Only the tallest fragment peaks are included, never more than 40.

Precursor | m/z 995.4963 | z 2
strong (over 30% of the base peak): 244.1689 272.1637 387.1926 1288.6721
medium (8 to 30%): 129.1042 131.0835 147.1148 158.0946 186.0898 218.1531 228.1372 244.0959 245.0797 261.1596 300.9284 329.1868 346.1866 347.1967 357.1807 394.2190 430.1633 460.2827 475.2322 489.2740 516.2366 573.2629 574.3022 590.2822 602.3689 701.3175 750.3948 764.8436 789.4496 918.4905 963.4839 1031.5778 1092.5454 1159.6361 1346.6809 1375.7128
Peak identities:
mz,ion
129.1042,y1-H2O
147.1148,y1
218.1531,y2
228.1372,b2
329.1868,a3
347.1967,y3
357.1807,b3
460.2827,y4
789.4496,y7
918.4905,y8
1031.5778,y9
1159.6361,y10
1288.6721,y11
1375.7128,y12
Candidate: LNEEESEQLEDTLIEAK, firm
Chemical formula: C83H136N20O36
Error: +17.8 ppm
Share of listed intensity explained: 41%
Cleavages seen: 12 of 16
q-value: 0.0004
Protein: Magnesium transporter CorA family protein (RAK27_12255, A0AAW9K849)
Location: 195-211
Measured neutral mass: 1988.978 Da

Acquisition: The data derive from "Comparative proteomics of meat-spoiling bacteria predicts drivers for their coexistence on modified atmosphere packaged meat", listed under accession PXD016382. Sample details: material: bacterial cells; medium: meat simulation medium; time: exponential growth phase. The digestion used trypsin. Spectra from Q Exactive HF-X, fragmentation method HCD.